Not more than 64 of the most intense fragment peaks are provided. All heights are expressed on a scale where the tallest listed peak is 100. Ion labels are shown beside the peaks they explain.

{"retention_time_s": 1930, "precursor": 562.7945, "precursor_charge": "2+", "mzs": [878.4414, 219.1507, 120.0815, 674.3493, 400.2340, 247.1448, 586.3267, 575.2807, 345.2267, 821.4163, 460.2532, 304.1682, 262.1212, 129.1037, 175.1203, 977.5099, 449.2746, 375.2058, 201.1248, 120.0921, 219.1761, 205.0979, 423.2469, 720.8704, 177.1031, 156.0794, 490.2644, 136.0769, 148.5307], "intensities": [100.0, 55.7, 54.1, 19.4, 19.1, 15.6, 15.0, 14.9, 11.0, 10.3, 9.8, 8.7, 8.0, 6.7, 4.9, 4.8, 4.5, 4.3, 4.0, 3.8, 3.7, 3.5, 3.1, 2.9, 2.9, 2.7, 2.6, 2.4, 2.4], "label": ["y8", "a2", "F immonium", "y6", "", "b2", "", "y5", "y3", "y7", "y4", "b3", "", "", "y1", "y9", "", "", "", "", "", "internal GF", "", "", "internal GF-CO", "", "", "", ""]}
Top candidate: FVGFVDDLGR
Confidence in the match: near certain
Chemical formula: C52H77N13O15
Monoisotopic mass: 1123.5662 Da
Mass error: +7.3 ppm
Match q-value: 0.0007
Protein: 1,4-alpha-glucan branching enzyme (SAMN02745219_00624, A0A1M6CBA7)
Residues: 809-818
Precursor neutral mass: 1123.574 Da
Termini: one end was not made by the enzyme
Order not fixed by the main ion series: L8-G9

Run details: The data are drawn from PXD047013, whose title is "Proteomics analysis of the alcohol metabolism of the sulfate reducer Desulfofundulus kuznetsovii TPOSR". The origin of the sample is Desulfofundulus sp. TPOSR. Sample conditions: strain: TPOSR (DSM 110707); genome: GCF_011393055.1; material: cells; treatment: methanol (20 mM) as electron donor; time: mid-exponential phase. Enzyme used for proteolysis: trypsin. Spectra from Orbitrap Exploris 480, fragmentation method HCD.